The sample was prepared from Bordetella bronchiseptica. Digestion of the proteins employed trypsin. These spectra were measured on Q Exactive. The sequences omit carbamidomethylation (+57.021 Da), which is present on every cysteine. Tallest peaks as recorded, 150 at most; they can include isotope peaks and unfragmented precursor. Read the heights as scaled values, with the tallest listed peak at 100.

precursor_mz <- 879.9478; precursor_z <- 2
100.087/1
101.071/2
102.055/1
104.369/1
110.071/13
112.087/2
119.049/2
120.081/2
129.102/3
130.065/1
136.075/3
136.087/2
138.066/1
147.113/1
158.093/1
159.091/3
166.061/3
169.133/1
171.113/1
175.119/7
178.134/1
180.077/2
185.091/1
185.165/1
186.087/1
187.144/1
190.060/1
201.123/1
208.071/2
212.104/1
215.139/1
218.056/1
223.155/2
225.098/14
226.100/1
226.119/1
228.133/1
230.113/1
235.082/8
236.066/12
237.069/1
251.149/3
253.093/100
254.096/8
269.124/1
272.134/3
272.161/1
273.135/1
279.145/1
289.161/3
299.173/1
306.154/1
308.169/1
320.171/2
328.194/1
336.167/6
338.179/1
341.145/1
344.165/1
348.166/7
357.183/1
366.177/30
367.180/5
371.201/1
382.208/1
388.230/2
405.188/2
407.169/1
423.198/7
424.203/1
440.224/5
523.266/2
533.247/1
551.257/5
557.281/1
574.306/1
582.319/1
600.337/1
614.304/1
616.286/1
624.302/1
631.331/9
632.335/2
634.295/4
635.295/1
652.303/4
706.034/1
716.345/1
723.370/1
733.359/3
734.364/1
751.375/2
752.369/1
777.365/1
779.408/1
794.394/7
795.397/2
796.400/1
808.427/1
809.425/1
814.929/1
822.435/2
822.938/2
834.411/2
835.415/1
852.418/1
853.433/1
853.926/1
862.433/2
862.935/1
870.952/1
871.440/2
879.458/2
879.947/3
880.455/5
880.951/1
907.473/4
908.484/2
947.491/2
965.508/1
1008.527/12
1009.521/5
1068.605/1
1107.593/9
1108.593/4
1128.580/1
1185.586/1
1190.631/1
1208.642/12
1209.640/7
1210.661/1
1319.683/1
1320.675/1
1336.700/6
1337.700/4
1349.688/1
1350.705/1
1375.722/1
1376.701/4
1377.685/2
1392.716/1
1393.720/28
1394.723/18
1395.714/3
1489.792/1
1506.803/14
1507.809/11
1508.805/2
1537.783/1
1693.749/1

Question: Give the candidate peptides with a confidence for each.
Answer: DHLGQTVTLYGWVNR
Assignment confidence: firm
Competing matches: none in contention

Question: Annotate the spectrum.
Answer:
| m/z | ion |
|---|---|
| 101.071 | imm Q |
| 110.071 | imm H |
| 112.087 | imm R-NH3 |
| 136.075 | imm Y |
| 158.093 | y1-NH3 |
| 159.091 | imm W |
| 171.113 | internal-LG |
| 175.119 | y1 |
| 186.087 | internal-GQ |
| 187.144 | internal-TL-CO |
| 201.123 | internal-TV |
| 212.104 | internal-QT-H2O |
| 215.139 | internal-TL |
| 223.155 | internal-HL-CO |
| 225.098 | a2 |
| 226.100 | a2 isotope |
| 230.113 | internal-QT |
| 235.082 | b2-H2O |
| 251.149 | internal-HL |
| 253.093 | b2 |
| 254.096 | b2 isotope |
| 272.134 | y2-NH3 |
| 273.135 | y2-NH3 isotope |
| 289.161 | y2 |
| 299.173 | internal-LGQ |
| 308.169 | internal-HLG |
| 338.179 | a3 |
| 348.166 | b3-H2O |
| 366.177 | b3 |
| 367.180 | b3 isotope |
| 371.201 | y3-NH3 |
| 388.230 | y3 |
| 405.188 | b4-H2O |
| 407.169 | internal-YGW |
| 423.198 | b4 |
| 424.203 | b4 isotope |
| 533.247 | b5-H2O |
| 551.257 | b5 |
| 557.281 | y4-NH3 |
| 574.306 | y4 |
| 614.304 | y5-NH3 |
| 631.331 | y5 |
| 632.335 | y5 isotope |
| 634.295 | b6-H2O |
| 635.295 | b6-H2O isotope |
| 652.303 | b6 |
| 733.359 | b7-H2O |
| 734.364 | b7-H2O isotope |
| 751.375 | b7 |
| 777.365 | y6-NH3 |
| 794.394 | y6 |
| 795.397 | y6 isotope |
| 796.400 | y6 2nd isotope |
| 822.435 | y14++ |
| 822.938 | y14++ isotope |
| 834.411 | b8-H2O |
| 835.415 | b8-H2O isotope |
| 852.418 | b8 |
| 871.440 | prec-NH3++ |
| 879.947 | prec++ |
| 880.455 | prec++ isotope |
| 880.951 | prec++ 2nd isotope |
| 907.473 | y7 |
| 908.484 | y7 isotope |
| 947.491 | b9-H2O |
| 965.508 | b9 |
| 1008.527 | y8 |
| 1009.521 | y8 isotope |
| 1107.593 | y9 |
| 1108.593 | y9 isotope |
| 1185.586 | b11 |
| 1190.631 | y10-H2O |
| 1208.642 | y10 |
| 1209.640 | y10 isotope |
| 1319.683 | y11-NH3 |
| 1320.675 | y11-NH3 isotope |
| 1336.700 | y11 |
| 1337.700 | y11 isotope |
| 1375.722 | y12-H2O |
| 1376.701 | y12-NH3 |
| 1393.720 | y12 |
| 1394.723 | y12 isotope |
| 1395.714 | y12 2nd isotope |
| 1506.803 | y13 |
| 1507.809 | y13 isotope |
| 1508.805 | y13 2nd isotope |